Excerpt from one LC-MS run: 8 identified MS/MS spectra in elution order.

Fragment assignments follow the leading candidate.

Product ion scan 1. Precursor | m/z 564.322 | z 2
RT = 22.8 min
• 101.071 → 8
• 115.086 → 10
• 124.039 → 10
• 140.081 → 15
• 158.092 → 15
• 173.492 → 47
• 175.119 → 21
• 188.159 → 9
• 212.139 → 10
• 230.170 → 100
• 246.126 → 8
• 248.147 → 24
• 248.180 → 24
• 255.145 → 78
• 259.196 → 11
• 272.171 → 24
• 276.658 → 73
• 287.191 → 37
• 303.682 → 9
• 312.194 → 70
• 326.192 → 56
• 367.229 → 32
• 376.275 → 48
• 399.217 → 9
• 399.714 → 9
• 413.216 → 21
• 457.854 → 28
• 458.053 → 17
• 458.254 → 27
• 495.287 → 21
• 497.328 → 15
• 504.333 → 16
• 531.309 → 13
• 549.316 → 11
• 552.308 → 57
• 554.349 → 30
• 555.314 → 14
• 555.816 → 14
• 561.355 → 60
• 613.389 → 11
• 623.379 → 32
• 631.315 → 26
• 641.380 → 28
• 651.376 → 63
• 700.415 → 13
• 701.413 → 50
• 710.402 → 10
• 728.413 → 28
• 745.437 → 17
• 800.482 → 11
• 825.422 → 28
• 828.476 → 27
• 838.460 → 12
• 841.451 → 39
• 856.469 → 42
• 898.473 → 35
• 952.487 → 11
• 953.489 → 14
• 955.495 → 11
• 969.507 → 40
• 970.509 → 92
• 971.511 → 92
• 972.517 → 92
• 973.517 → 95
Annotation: 175.119 y1 +R, 272.171 y2 +P, 631.315 y6, 841.451 y8 +PL, 287.191 b1 +[+229.1629]-G, 497.328 b3 +PL, 554.349 b4 +G, 641.380 b5 +S, 728.413 b6 +S, 856.469 b7 +Q, 158.092 y1-NH3, 255.145 y2-NH3, 710.402 b6-H2O, 838.460 b7-H2O, 259.196 a1, 613.389 a5, 700.415 a6, 828.476 a7, 555.314 precursor-H2O++, 101.071 imm Q, 230.170 whole tag, 555.816 precursor-H2O++ iso1
Best match: [+229.1629]-GPLGSSQPR (near certain)
Molecular formula: C45[13C]4H83N14[15N]O15
Bond coverage: 7 of 8
Precursor neutral mass: 1126.629 Da

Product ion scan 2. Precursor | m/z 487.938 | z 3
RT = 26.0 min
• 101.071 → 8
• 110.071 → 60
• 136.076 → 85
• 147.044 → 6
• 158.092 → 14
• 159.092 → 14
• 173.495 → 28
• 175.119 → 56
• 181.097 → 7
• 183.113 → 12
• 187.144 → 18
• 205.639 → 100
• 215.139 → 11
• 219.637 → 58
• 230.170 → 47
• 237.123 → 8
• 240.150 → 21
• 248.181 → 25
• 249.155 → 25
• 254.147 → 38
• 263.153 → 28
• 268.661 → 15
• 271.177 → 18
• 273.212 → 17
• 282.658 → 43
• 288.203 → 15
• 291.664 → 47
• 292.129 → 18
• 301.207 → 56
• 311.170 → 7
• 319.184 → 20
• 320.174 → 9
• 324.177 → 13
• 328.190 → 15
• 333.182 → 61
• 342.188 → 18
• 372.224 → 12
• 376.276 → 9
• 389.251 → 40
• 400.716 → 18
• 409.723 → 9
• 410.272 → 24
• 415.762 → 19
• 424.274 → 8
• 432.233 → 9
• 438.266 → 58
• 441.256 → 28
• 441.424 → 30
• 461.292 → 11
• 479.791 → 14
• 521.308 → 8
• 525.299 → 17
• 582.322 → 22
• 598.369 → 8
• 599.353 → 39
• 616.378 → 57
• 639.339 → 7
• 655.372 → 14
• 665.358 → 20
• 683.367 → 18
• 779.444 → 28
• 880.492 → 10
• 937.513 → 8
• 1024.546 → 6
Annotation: 175.119 y1 +R, 288.203 y2 +L, 389.251 y3 +T, 616.378 y5 +QV, 779.444 y6 +Y, 880.492 y7 +T, 937.513 y8 +G, 1024.546 y9 +S, 301.207 b1 +[+229.1629]-A, 438.266 b2 +H, 219.637 b2++, 525.299 b3 +S, 263.153 b3++, 582.322 b4 +G, 291.664 b4++, 683.367 b5 +T, 342.188 b5++, 158.092 y1-NH3, 271.177 y2-NH3, 372.224 y3-NH3, 598.369 y5-H2O, 599.353 y5-NH3, 432.233 y7-NH3++, 254.147 b3-H2O++, 282.658 b4-H2O++, 665.358 b5-H2O, 333.182 b5-H2O++, 273.212 a1, 410.272 a2, 655.372 a5, 187.144 internal-TL-CO, 215.139 internal-TL, 292.129 internal-YQ, 101.071 imm Q, 110.071 imm H, 136.076 imm Y, 230.170 whole tag
Best match: [+229.1629]-AHSGTYQVTLR (near certain)
Molecular formula: C61[13C]4H105N18[15N]O19
Bond coverage: 9 of 10
Precursor neutral mass: 1460.792 Da

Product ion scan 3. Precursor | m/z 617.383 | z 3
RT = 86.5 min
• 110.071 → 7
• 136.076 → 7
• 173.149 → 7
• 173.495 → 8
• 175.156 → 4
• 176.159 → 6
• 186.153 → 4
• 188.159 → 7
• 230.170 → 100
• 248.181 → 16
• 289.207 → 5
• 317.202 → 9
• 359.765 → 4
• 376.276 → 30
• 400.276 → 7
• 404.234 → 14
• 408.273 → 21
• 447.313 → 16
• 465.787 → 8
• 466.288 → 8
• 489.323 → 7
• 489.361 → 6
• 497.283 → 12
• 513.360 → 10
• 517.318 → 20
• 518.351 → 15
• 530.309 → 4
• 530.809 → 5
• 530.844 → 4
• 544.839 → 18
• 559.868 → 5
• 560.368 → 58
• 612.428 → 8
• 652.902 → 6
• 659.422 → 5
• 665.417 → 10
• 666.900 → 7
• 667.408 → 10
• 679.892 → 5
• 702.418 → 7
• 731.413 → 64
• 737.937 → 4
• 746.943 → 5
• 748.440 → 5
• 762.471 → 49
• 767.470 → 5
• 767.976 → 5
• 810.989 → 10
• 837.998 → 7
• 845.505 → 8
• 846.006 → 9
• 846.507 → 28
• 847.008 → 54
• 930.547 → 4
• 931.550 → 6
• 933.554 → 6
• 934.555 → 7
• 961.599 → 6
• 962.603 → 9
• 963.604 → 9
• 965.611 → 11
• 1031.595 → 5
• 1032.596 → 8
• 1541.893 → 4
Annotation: 376.276 y1 +K[+229.1629], 447.313 y2 +A, 518.351 y3 +A, 665.417 y4 +F, 762.471 y5 +P, 560.368 y6++ +K[+229.1629], 767.470 y10++, 317.202 b1 +[+229.1629]-S, 404.234 b2 +S, 517.318 b3 +L, 731.413 b5 +VD, 544.839 b6++ +K[+229.1629], 666.900 b8++ +PF, 702.418 b9++ +A, 737.937 b10++ +A, 289.207 a1, 489.323 a3, 230.170 whole tag, 767.976 y10++ iso1
Best match: [+229.1629]-SSLVDK[+229.1629]PFAAK[+229.1629] (near certain)
Molecular formula: C77[13C]12H147N16[15N]3O22
Bond coverage: 9 of 10
Precursor neutral mass: 1849.127 Da

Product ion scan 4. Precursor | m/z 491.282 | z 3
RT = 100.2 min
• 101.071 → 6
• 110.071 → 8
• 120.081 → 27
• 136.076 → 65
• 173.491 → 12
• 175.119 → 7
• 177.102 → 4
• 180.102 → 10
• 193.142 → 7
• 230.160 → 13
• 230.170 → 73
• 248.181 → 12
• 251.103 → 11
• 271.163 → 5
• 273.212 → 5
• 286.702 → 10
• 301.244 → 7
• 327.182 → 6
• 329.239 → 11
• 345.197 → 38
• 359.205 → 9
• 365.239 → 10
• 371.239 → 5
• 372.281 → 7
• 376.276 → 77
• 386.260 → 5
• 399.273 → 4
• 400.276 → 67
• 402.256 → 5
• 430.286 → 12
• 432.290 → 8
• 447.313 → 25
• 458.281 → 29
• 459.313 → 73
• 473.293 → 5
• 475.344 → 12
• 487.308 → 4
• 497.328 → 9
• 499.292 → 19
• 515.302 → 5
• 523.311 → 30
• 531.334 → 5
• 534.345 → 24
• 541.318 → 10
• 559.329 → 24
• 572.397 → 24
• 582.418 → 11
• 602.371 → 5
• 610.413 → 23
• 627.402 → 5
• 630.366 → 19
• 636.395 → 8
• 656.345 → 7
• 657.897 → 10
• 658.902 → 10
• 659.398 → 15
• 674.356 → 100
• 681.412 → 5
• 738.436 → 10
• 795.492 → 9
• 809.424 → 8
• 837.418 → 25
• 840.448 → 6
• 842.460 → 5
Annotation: 175.119 y1 +R, 359.205 y3 +PS, 180.102 y3++, 842.460 y7, 402.256 b2 +[+229.1629]-TA, 630.366 b4 +LD, 497.328 b3-H2O, 602.371 a4, 101.071 imm Q, 230.170 whole tag
Best match: [+229.1629]-TALDLEQIPSR (very likely)
Molecular formula: C61[13C]4H111N16[15N]O21
Bond coverage: 4 of 10
Precursor neutral mass: 1470.824 Da

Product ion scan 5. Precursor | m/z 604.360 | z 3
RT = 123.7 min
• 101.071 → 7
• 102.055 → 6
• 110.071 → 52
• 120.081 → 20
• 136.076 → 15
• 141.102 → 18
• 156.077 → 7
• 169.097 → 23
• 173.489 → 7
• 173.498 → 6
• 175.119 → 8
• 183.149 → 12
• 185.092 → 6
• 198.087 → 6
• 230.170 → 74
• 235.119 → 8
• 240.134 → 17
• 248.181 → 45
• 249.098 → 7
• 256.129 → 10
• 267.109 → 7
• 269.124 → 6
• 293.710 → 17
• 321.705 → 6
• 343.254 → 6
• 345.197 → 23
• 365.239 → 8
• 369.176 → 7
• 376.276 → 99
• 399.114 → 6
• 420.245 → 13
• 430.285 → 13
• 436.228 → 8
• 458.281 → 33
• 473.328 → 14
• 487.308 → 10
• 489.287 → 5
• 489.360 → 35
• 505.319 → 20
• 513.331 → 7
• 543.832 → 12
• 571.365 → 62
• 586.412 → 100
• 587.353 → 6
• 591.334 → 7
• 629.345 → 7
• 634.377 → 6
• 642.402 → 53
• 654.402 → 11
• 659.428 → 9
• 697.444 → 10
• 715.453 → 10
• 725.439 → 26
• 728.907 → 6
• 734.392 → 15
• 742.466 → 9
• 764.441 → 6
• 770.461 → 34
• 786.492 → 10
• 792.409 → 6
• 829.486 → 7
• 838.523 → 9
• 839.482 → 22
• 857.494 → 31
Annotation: 376.276 y1 +K[+229.1629], 489.360 y2 +L, 586.412 y3 +P, 293.710 y3++, 715.453 y4 +E, 786.492 y5 +A, 345.197 b1 +[+229.1629]-D, 458.281 b2 +I, 571.365 b3 +L, 642.402 b4 +A, 770.461 b5 +Q, 857.494 b6 +S, 697.444 y4-H2O, 839.482 b6-H2O, 430.285 a2, 742.466 a5, 141.102 internal-PA-CO, 169.097 internal-PA, 185.092 internal-SP, 240.134 internal-PAA, 256.129 internal-SPA, 369.176 internal-PAAE, 101.071 imm Q, 102.055 imm E, 230.170 whole tag
Best match: [+229.1629]-DILAQSPAAEPLK[+229.1629] (near certain)
Molecular formula: C76[13C]8H141N17[15N]2O24
Bond coverage: 11 of 12
Precursor neutral mass: 1810.058 Da

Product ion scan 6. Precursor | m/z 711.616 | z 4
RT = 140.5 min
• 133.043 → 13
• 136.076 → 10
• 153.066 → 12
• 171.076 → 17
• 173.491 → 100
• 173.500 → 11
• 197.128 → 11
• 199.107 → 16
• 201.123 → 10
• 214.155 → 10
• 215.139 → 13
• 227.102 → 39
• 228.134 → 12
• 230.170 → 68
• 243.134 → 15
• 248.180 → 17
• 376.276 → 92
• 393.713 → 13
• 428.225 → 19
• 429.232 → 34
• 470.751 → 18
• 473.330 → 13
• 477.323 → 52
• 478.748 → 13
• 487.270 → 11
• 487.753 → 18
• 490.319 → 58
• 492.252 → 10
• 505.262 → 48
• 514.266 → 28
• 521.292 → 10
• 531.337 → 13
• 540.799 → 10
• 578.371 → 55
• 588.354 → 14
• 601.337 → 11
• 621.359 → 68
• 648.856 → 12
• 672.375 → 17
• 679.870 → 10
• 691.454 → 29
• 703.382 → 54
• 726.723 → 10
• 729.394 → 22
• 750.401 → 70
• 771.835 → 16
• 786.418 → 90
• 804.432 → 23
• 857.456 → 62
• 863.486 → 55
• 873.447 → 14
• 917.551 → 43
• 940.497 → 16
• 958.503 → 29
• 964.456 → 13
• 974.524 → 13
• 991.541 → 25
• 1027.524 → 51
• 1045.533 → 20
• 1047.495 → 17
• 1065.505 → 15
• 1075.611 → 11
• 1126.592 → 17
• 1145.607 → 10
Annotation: 376.276 y1 +K[+229.1629], 477.323 y2 +T, 578.371 y3 +T, 691.454 y4 +L, 917.551 y6 +PE, 1075.611 y8 +GT, 940.497 y15++, 531.337 b3 +[+229.1629]-VTT, 588.354 b4 +G, 703.382 b5 +D, 804.432 b6 +T, 964.456 b7 +C[+57.0215], 1065.505 b8 +T, 786.418 b6-H2O, 1047.495 b8-H2O, 133.043 imm C(cam), 230.170 whole tag
Best match: [+229.1629]-VTTGDTC[+57.0215]TLEC[+57.0215]TVTGTPELTTK[+229.1629] (near certain)
Molecular formula: C113[13C]8H205N27[15N]2O44S2
Bond coverage: 12 of 21
Precursor neutral mass: 2842.435 Da
Likely also present: [+229.1629]-LEEAGGATSVQIEMNK[+229.1629], charge 3, m/z 712.39; its peaks: 490.319 y2, 601.337 b3, 621.359 y3, 672.375 b4, 729.394 b5, 750.401 y4, 857.456 b7, 863.486 y5, 958.503 b8, 991.541 y6, 1045.533 b9

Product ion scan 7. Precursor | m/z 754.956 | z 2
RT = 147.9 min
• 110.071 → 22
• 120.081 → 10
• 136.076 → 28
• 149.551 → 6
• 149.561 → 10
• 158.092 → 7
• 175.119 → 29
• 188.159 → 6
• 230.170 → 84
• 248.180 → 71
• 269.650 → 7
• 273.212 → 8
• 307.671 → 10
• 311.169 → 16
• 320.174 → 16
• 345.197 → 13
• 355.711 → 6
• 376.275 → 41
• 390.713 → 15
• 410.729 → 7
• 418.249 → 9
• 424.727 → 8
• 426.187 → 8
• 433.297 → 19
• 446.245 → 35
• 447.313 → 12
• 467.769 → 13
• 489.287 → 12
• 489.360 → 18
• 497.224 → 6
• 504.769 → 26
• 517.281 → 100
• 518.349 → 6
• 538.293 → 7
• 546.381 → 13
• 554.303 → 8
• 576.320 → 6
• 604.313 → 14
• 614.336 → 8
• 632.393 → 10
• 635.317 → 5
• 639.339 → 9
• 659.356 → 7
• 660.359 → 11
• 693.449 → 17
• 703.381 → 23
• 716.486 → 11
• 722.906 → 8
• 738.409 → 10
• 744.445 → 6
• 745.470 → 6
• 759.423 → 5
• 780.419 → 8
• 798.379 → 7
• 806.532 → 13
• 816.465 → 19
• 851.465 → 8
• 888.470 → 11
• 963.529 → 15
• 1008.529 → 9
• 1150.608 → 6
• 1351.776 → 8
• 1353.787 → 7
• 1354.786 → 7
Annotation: 376.275 y1 +K[+229.1629], 433.297 y2 +G, 546.381 y3 +L, 693.449 y4 +F, 806.532 y5 +L, 345.197 b1 +[+229.1629]-D, 446.245 b2 +T, 604.313 b4 +GT, 703.381 b5 +V, 816.465 b6 +L, 963.529 b7 +F, 418.249 a2, 576.320 a4, 120.081 imm F, 230.170 whole tag
Best match: [+229.1629]-DTGTVLFLGK[+229.1629] (near certain)
Molecular formula: C64[13C]8H119N13[15N]2O19
Bond coverage: 8 of 9
Precursor neutral mass: 1507.897 Da
Likely also present: [+229.1629]-MALDVEIATYR, charge 2, m/z 755.91; its peaks: 175.119 y1, 660.359 b4, 759.423 b5, 851.465 y7, 888.470 b6, 1150.608 y10

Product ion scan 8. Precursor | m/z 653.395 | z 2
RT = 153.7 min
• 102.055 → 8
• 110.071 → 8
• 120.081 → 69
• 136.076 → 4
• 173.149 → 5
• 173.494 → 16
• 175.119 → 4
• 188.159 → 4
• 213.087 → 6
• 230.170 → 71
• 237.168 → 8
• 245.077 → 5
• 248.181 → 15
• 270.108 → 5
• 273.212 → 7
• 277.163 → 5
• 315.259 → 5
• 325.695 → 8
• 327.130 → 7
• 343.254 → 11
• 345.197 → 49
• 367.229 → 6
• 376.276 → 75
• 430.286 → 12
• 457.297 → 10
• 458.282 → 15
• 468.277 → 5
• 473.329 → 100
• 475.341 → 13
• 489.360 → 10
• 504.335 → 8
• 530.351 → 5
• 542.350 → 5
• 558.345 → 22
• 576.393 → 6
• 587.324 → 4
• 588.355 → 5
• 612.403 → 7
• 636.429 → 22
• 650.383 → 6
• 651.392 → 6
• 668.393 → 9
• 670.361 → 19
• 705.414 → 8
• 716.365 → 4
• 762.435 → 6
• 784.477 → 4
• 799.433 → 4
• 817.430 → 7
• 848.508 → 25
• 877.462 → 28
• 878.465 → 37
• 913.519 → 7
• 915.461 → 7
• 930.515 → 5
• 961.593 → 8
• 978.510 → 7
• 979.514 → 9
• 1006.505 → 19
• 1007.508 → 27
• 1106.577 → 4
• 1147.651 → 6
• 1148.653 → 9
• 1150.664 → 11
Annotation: 376.276 y1 +K[+229.1629], 489.360 y2 +L, 636.429 y3 +F, 848.508 y5 +PD, 961.593 y6 +L, 345.197 b1 +[+229.1629]-D, 458.282 b2 +L, 670.361 b4 +PD, 817.430 b5 +F, 930.515 b6 +L, 367.229 y4-H2O++, 430.286 a2, 120.081 imm F, 230.170 whole tag
Best match: [+229.1629]-DLPDFLK[+229.1629] (near certain)
Molecular formula: C56[13C]8H102N10[15N]2O16
Bond coverage: 5 of 6
Precursor neutral mass: 1304.775 Da
Likely also present: [+229.1629]-LNTFGDEVFNDPK[+229.1629], charge 3, m/z 652.02; its peaks: 457.297 b2, 473.329 y2, 558.345 b3, 588.355 y3, 705.414 b4, 762.435 b5, 877.462 b6, 1006.505 b7

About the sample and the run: Sample source (organism): Sus scrofa domesticus. The study asks how low cumulative doses of doxorubicin affect the myocardium of pigs with pre-existing left ventricular pressure overload from aortic banding. Sixteen pigs were split into control, doxorubicin, banding and banding plus doxorubicin groups, and the heart tissue was analysed by TMT10plex quantitative proteomics, with groups mixed within each multiplex run. Recorded for this sample: strain: Large White; material: myocardial tissue. Peptides were produced with trypsin as the protease. Acquisition: HCD on Orbitrap Fusion.